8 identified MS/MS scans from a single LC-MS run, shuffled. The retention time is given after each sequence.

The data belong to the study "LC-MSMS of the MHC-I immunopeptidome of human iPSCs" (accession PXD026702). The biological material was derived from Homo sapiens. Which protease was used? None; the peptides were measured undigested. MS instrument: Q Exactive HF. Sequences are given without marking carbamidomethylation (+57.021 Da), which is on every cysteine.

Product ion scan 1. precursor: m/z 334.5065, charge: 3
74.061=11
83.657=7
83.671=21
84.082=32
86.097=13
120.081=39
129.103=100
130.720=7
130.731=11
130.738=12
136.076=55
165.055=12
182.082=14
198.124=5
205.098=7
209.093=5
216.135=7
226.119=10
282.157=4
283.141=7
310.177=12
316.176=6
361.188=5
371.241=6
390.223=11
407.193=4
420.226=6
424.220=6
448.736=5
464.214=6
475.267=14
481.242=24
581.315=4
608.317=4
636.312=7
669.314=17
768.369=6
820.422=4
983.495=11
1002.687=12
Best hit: SKFGTGNKY - secure, 98%
Peak annotations:
74.061=11 <immonium T>
83.657=7 <?>
83.671=21 <?>
84.082=32 <immonium K-NH3>
86.097=13 <?>
120.081=39 <immonium F>
129.103=100 <?>
130.720=7 <?>
130.731=11 <?>
130.738=12 <?>
136.076=55 <immonium Y>
165.055=12 <?>
182.082=14 <y1>
198.124=5 <b2-H2O>
205.098=7 <?>
209.093=5 <?>
216.135=7 <b2>
226.119=10 <?>
282.157=4 <?>
283.141=7 <?>
310.177=12 <y2>
316.176=6 <?>
361.188=5 <?>
371.241=6 <?>
390.223=11 <?>
407.193=4 <y3-NH3>
420.226=6 <b4>
424.220=6 <y3>
448.736=5 <y8-H2O++>
464.214=6 <y4-NH3>
475.267=14 <?>
481.242=24 <y4>
581.315=4 <?>
608.317=4 <?>
636.312=7 <?>
669.314=17 <?>
768.369=6 <y7-H2O>
820.422=4 <?>
983.495=11 <?>
1002.687=12 <?>
RT: 28.2 min

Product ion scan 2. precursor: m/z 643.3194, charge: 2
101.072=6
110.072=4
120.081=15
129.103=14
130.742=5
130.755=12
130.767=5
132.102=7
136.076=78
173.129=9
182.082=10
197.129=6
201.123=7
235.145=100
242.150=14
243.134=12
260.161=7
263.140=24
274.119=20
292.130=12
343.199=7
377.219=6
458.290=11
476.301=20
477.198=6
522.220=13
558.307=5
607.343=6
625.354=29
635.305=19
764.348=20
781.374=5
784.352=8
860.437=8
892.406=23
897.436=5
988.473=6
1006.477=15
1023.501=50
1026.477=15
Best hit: YVYDKDIEQI - secure, 99%
Peak annotations:
101.072=6 <immonium Q>
110.072=4 <?>
120.081=15 <?>
129.103=14 <?>
130.742=5 <?>
130.755=12 <?>
130.767=5 <?>
132.102=7 <y1>
136.076=78 <immonium Y>
173.129=9 <?>
182.082=10 <?>
197.129=6 <?>
201.123=7 <?>
235.145=100 <a2>
242.150=14 <y2-H2O>
243.134=12 <y2-NH3>
260.161=7 <y2>
263.140=24 <b2>
274.119=20 <?>
292.130=12 <?>
343.199=7 <?>
377.219=6 <?>
458.290=11 <?>
476.301=20 <?>
477.198=6 <?>
522.220=13 <int. YDKD>
558.307=5 <?>
607.343=6 <?>
625.354=29 <?>
635.305=19 <?>
764.348=20 <?>
781.374=5 <?>
784.352=8 <b6>
860.437=8 <y7>
892.406=23 <?>
897.436=5 <b7>
988.473=6 <?>
1006.477=15 <y8-NH3>
1023.501=50 <y8>
1026.477=15 <b8>
RT: 57.5 min

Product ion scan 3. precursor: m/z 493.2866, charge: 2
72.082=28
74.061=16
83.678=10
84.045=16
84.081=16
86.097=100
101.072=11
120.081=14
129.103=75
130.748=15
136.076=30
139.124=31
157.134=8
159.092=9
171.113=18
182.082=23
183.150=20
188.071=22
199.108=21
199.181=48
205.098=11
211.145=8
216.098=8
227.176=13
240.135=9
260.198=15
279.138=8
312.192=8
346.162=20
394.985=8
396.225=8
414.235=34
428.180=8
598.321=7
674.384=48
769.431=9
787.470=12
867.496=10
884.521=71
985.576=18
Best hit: TPISQAQKL - secure, 98%
Peak annotations:
72.082=28 <?>
74.061=16 <a1>
83.678=10 <?>
84.045=16 <immonium Q-NH3>
84.081=16 <immonium K-NH3>
86.097=100 <immonium L/I>
101.072=11 <immonium Q>
120.081=14 <?>
129.103=75 <?>
130.748=15 <?>
136.076=30 <?>
139.124=31 <?>
157.134=8 <?>
159.092=9 <?>
171.113=18 <a2>
182.082=23 <?>
183.150=20 <?>
188.071=22 <?>
199.108=21 <b2>
199.181=48 <?>
205.098=11 <?>
211.145=8 <?>
216.098=8 <?>
227.176=13 <?>
240.135=9 <?>
260.198=15 <y2>
279.138=8 <?>
312.192=8 <b3>
346.162=20 <?>
394.985=8 <?>
396.225=8 <?>
414.235=34 <?>
428.180=8 <?>
598.321=7 <b6>
674.384=48 <y6>
769.431=9 <?>
787.470=12 <y7>
867.496=10 <y8-NH3>
884.521=71 <y8>
985.576=18 <prec>
RT: 43.4 min

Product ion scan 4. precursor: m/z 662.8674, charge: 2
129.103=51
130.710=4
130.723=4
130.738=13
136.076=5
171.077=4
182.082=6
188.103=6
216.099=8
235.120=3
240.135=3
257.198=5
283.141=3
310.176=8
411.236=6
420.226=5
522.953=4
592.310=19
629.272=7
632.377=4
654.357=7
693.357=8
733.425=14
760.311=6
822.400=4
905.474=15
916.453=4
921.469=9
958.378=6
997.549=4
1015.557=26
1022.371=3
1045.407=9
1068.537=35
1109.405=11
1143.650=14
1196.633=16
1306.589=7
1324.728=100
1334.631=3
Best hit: KKFVETPGQKY - secure, 99%
Peak annotations:
129.103=51 <?>
130.710=4 <?>
130.723=4 <?>
130.738=13 <?>
136.076=5 <immonium Y>
171.077=4 <?>
182.082=6 <y1>
188.103=6 <?>
216.099=8 <?>
235.120=3 <?>
240.135=3 <?>
257.198=5 <b2>
283.141=3 <int. PGQ>
310.176=8 <y2>
411.236=6 <int. PGQK>
420.226=5 <y3-H2O>
522.953=4 <?>
592.310=19 <y5>
629.272=7 <?>
632.377=4 <b5>
654.357=7 <prec-NH3++>
693.357=8 <y6>
733.425=14 <b6>
760.311=6 <?>
822.400=4 <y7>
905.474=15 <?>
916.453=4 <?>
921.469=9 <y8>
958.378=6 <?>
997.549=4 <b9-H2O>
1015.557=26 <b9>
1022.371=3 <?>
1045.407=9 <?>
1068.537=35 <y9>
1109.405=11 <?>
1143.650=14 <b10>
1196.633=16 <y10>
1306.589=7 <?>
1324.728=100 <prec>
1334.631=3 <?>
RT: 30.6 min

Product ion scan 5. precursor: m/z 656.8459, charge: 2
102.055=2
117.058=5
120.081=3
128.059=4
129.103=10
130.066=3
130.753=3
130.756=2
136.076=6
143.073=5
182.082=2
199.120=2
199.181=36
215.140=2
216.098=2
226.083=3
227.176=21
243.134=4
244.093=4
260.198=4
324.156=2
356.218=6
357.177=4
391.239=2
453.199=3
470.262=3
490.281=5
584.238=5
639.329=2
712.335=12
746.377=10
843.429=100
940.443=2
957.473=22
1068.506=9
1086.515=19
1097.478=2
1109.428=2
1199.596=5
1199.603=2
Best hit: ILENPPEEMKL - secure, 99%
Peak annotations:
102.055=2 <immonium E>
117.058=5 <?>
120.081=3 <?>
128.059=4 <?>
129.103=10 <?>
130.066=3 <?>
130.753=3 <?>
130.756=2 <?>
136.076=6 <?>
143.073=5 <?>
182.082=2 <?>
199.120=2 <?>
199.181=36 <a2>
215.140=2 <int. LE-CO>
216.098=2 <int. EN-CO>
226.083=3 <int. EN-H2O>
227.176=21 <b2>
243.134=4 <int. LE>
244.093=4 <int. EN>
260.198=4 <y2>
324.156=2 <int. PPE>
356.218=6 <b3>
357.177=4 <int. LEN>
391.239=2 <y3>
453.199=3 <int. PPEE>
470.262=3 <b4>
490.281=5 <?>
584.238=5 <int. PPEEM>
639.329=2 <?>
712.335=12 <int. PPEEMK>
746.377=10 <y6>
843.429=100 <y7>
940.443=2 <y8-NH3>
957.473=22 <y8>
1068.506=9 <y9-H2O>
1086.515=19 <y9>
1097.478=2 <?>
1109.428=2 <?>
1199.596=5 <y10>
1199.603=2 <?>
RT: 62.9 min

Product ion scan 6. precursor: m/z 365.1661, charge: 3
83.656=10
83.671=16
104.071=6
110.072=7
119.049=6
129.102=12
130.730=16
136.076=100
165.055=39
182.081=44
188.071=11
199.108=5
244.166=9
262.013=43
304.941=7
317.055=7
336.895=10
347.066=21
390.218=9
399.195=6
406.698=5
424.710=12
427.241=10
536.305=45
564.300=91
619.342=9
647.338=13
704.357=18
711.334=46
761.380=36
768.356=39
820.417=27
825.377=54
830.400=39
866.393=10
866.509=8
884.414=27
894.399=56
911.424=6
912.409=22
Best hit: RVNGHM(ox)GGSY - secure, 99%
Peak annotations:
83.656=10 <?>
83.671=16 <?>
104.071=6 <?>
110.072=7 <immonium H>
119.049=6 <?>
129.102=12 <?>
130.730=16 <?>
136.076=100 <immonium Y>
165.055=39 <?>
182.081=44 <y1>
188.071=11 <?>
199.108=5 <?>
244.166=9 <?>
262.013=43 <?>
304.941=7 <?>
317.055=7 <?>
336.895=10 <?>
347.066=21 <?>
390.218=9 <?>
399.195=6 <?>
406.698=5 <?>
424.710=12 <?>
427.241=10 <b4>
536.305=45 <a5>
564.300=91 <b5>
619.342=9 <?>
647.338=13 <b6-CH4SO>
704.357=18 <b7-CH4SO>
711.334=46 <b6>
761.380=36 <b8-CH4SO>
768.356=39 <b7>
820.417=27 <?>
825.377=54 <b8>
830.400=39 <?>
866.393=10 <?>
866.509=8 <?>
884.414=27 <a9>
894.399=56 <b9-H2O>
911.424=6 <?>
912.409=22 <b9>
RT: 16.6 min

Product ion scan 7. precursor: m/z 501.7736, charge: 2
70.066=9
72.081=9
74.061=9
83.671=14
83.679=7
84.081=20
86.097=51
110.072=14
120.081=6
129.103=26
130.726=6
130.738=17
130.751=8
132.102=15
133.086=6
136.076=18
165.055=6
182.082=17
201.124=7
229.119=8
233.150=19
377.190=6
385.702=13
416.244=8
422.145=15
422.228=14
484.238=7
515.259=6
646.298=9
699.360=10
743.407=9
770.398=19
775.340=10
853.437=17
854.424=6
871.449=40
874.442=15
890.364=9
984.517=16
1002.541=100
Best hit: KMRPGEATL - secure, 99%
Peak annotations:
70.066=9 <immonium P>
72.081=9 <?>
74.061=9 <immonium T>
83.671=14 <?>
83.679=7 <?>
84.081=20 <immonium K-NH3>
86.097=51 <immonium L/I>
110.072=14 <?>
120.081=6 <?>
129.103=26 <?>
130.726=6 <?>
130.738=17 <?>
130.751=8 <?>
132.102=15 <y1>
133.086=6 <?>
136.076=18 <?>
165.055=6 <?>
182.082=17 <?>
201.124=7 <?>
229.119=8 <?>
233.150=19 <y2>
377.190=6 <b7-NH3++>
385.702=13 <b7++>
416.244=8 <b3>
422.145=15 <?>
422.228=14 <?>
484.238=7 <?>
515.259=6 <?>
646.298=9 <?>
699.360=10 <b6>
743.407=9 <y7>
770.398=19 <b7>
775.340=10 <?>
853.437=17 <b8-H2O>
854.424=6 <b8-NH3>
871.449=40 <b8>
874.442=15 <y8>
890.364=9 <?>
984.517=16 <?>
1002.541=100 <prec>
RT: 33.9 min

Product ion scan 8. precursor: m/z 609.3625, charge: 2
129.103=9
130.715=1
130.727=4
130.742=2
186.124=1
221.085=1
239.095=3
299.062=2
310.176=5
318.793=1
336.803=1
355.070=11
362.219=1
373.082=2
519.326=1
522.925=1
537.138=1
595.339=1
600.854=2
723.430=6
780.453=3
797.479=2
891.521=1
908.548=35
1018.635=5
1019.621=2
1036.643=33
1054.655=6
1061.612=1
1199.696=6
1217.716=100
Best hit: RKFYKGKKY - secure, 99%
Peak annotations:
129.103=9 <?>
130.715=1 <?>
130.727=4 <?>
130.742=2 <?>
186.124=1 <?>
221.085=1 <?>
239.095=3 <?>
299.062=2 <?>
310.176=5 <y2>
318.793=1 <?>
336.803=1 <?>
355.070=11 <?>
362.219=1 <b5++>
373.082=2 <?>
519.326=1 <?>
522.925=1 <?>
537.138=1 <?>
595.339=1 <b4>
600.854=2 <prec-NH3++>
723.430=6 <b5>
780.453=3 <b6>
797.479=2 <?>
891.521=1 <b7-NH3>
908.548=35 <b7>
1018.635=5 <b8-H2O>
1019.621=2 <b8-NH3>
1036.643=33 <b8>
1054.655=6 <?>
1061.612=1 <y8>
1199.696=6 <?>
1217.716=100 <prec>
RT: 15.2 min